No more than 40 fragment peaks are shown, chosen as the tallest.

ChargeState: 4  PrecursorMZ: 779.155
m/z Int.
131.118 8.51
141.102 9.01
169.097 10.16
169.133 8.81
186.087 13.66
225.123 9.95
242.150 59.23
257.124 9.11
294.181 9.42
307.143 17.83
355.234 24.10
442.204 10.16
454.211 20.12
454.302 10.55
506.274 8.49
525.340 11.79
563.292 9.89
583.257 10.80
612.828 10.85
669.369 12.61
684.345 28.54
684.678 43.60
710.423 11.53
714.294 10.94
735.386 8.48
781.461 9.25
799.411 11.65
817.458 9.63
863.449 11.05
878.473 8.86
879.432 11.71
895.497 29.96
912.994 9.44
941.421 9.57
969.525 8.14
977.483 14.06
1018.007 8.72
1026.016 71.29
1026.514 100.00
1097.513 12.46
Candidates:
#1 LQIVAGQANPAPPVGPALGQHGVNIMEFC(cam)K (high, 99%)
Modifications: carbamidomethylation on C29
Chemical formula: C138H221N39O39S2
Calculated mass: 3112.5950 Da
Explained intensity: 81%
Protein: Large ribosomal subunit protein uL11 (rplK, P9WHE5)
Neutral mass: 3112.591 Da
Residues whose order the peaks leave open: L1-Q2, G6-Q7, P10-A11, P13-V14, G15-H21, G22-V23, N24-I25, C29-K30
Assignments: internal PA-CO 141.102, internal PA 169.097, internal GQ 186.087, b2-NH3 225.123, b2 242.150, internal AGQ 257.124, internal PPV 294.181, y2 307.143, b3 355.234, y3 454.211, b4 454.302, b5 525.340, y4 583.257, y19^3+ 684.345, y19^3+ iso1 684.678, b7 710.423, y5 714.294, b8 781.461, b9-NH3 878.473, y16^2+ 879.432, b9 895.497, y7 941.421, y18^2+ 977.483, y19^2+ 1026.016, y19^2+ iso1 1026.514, y9 1097.513

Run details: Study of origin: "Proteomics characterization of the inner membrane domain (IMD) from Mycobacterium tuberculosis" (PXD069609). Derived from Mycobacterium tuberculosis TBR27. The protein sample was treated with trypsin for digestion. Data acquired on Q Exactive.